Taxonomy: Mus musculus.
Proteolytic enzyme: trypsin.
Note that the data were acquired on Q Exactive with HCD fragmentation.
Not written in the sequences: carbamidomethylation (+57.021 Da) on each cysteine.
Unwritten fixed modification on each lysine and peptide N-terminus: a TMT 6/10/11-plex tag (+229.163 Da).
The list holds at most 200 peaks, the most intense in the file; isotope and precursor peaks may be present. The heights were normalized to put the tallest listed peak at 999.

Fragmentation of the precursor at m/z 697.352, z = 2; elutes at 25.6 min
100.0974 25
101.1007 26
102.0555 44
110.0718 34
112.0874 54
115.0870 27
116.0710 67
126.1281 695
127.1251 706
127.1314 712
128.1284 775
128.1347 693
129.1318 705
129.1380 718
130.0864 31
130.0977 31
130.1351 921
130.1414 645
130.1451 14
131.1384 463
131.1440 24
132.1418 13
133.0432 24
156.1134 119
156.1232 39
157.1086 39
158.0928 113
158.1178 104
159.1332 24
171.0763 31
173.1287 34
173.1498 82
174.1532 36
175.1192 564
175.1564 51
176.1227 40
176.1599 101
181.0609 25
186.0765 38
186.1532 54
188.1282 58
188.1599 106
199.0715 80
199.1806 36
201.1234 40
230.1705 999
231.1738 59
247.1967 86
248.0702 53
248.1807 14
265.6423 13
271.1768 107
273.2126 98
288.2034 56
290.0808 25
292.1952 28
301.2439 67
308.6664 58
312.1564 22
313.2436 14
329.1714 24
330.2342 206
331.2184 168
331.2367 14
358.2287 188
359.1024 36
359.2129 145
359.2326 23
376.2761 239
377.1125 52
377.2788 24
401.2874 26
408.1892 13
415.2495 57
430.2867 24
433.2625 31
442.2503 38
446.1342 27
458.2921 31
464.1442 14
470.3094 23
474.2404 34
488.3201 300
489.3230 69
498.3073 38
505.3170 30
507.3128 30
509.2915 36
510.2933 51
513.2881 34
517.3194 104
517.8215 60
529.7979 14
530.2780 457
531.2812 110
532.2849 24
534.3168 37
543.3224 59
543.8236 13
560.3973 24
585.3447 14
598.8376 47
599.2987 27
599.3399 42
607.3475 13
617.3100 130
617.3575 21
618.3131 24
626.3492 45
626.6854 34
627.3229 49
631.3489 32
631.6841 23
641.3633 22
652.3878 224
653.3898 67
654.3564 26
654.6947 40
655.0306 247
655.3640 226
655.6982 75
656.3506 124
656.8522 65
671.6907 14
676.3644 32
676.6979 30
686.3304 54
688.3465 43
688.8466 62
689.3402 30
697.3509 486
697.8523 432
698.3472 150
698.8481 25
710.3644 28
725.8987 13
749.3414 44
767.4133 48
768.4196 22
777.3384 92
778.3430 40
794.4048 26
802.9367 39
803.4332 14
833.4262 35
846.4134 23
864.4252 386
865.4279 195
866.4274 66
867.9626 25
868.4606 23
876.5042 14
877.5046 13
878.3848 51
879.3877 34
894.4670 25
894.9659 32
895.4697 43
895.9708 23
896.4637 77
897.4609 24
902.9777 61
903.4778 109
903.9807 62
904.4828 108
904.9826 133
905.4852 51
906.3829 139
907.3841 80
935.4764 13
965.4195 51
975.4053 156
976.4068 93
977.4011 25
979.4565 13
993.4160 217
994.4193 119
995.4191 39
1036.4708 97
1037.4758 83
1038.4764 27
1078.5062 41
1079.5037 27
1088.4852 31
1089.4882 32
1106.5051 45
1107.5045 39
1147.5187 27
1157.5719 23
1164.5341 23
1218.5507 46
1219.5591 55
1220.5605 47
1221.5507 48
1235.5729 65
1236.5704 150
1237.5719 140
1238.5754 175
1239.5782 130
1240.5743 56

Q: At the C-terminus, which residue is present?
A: R (arginine).

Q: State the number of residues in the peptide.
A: A total of 10 residues.

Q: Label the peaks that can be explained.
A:
102.0555: imm(E)
112.0874: imm(R-NH3)
126.1281: reporter ion
127.1251: reporter ion
127.1314: reporter ion
128.1284: reporter ion
128.1347: reporter ion
129.1318: reporter ion
129.1380: reporter ion
130.1351: reporter ion
130.1414: reporter ion
130.1451: reporter ion
131.1384: reporter ion
131.1440: reporter ion
132.1418: reporter ion 13C
133.0432: imm(C(cam))
157.1086: y1-H2O
158.0928: y1-NH3
175.1192: y1
176.1227: y1 13C
230.1705: whole tag
231.1738: whole tag 13C
271.1768: y2-NH3
288.2034: y2
330.2342: a1
331.2367: a1 13C
358.2287: b1
359.1024: internal SCE-H2O
359.2326: b1 13C
377.1125: internal SCE
401.2874: y3
415.2495: b2
464.1442: internal SCES
470.3094: y4-H2O
488.3201: y4
489.3230: y4 13C
530.2780: b3
531.2812: b3 13C
532.2849: b3 13C2
599.2987: b4-H2O
617.3100: b4
617.3575: y5
618.3131: b4 13C
688.3465: precursor-H2O²⁺
688.8466: precursor-H2O²⁺ 13C
697.3509: precursor²⁺
697.8523: precursor²⁺ 13C
749.3414: a5
777.3384: b5
778.3430: b5 13C
846.4134: y7-H2O
864.4252: y7
865.4279: y7 13C
866.4274: y7 13C2
878.3848: a6
879.3877: a6 13C
906.3829: b6
907.3841: b6 13C
965.4195: a7
975.4053: b7-H2O
976.4068: b7-H2O 13C
979.4565: y8
993.4160: b7
994.4193: b7 13C
995.4191: b7 13C2
1036.4708: y9
1037.4758: y9 13C
1038.4764: y9 13C2
1078.5062: a8
1079.5037: a8 13C
1088.4852: b8-H2O
1089.4882: b8-H2O 13C
1106.5051: b8
1107.5045: b8 13C

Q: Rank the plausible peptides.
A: QGDSCESIIR [0.99]

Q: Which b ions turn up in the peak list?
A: b1, b2, b3, b4, b5, b6, b7 and b8.